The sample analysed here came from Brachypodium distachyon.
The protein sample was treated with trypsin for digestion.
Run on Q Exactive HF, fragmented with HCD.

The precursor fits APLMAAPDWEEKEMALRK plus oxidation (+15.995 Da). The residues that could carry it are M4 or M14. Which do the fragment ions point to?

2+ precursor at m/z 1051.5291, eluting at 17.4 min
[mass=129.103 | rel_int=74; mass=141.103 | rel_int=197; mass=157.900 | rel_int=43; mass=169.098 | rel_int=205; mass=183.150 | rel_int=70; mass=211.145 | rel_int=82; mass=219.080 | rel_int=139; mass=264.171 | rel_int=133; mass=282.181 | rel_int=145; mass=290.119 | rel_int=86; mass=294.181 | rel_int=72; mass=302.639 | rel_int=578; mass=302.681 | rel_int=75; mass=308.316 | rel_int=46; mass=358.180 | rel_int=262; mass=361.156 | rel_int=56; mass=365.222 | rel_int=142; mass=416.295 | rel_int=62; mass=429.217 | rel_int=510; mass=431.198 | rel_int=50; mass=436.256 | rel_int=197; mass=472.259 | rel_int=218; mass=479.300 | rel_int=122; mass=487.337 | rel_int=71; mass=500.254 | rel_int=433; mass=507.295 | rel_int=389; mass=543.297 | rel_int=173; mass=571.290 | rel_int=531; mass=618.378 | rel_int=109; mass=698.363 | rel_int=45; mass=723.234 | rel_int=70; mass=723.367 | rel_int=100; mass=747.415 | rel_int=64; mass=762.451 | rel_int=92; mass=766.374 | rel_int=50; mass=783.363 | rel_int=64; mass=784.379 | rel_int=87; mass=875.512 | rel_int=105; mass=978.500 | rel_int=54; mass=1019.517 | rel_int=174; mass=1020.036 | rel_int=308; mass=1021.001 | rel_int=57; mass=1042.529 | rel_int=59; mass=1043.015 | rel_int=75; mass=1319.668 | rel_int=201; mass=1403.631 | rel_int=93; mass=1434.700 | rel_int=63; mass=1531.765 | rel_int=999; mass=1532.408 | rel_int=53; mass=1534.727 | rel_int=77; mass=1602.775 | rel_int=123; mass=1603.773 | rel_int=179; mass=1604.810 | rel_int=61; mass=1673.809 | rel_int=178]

The ions b4 at 429.217, b6 at 571.290 and y12 at 1531.765 fit M4 and not M14. Answer: M4 (APLM[+15.9949]AAPDWEEKEMALRK).

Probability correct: 99%
Interpreted peaks:
m/z 1531.765: y12
m/z 571.290: b6
m/z 429.217: b4
m/z 500.254: b5
m/z 507.295: b6-CH4SO
m/z 358.180: int(PLM[+15.9949])
m/z 472.259: a5
m/z 169.098: b2
m/z 1319.668: y10
m/z 436.256: b5-CH4SO
m/z 141.103: a2
m/z 1603.773: y13 M+1
m/z 1673.809: y14
m/z 1019.517: precursor-CH4SO++
m/z 543.297: a6
m/z 282.181: b3
m/z 219.080: int(M[+15.9949]A)
m/z 264.171: b3-H2O
m/z 1602.775: y13
m/z 618.378: y5
m/z 875.512: y7
m/z 290.119: int(M[+15.9949]AA)
m/z 211.145: int(PL)
m/z 1043.015: precursor-NH3++
m/z 129.103: y1-H2O
m/z 487.337: y4
m/z 183.150: int(PL-CO)
m/z 783.363: b8
m/z 747.415: y6
m/z 1434.700: y11
m/z 416.295: y3
m/z 1042.529: precursor-H2O++
m/z 766.374: y12++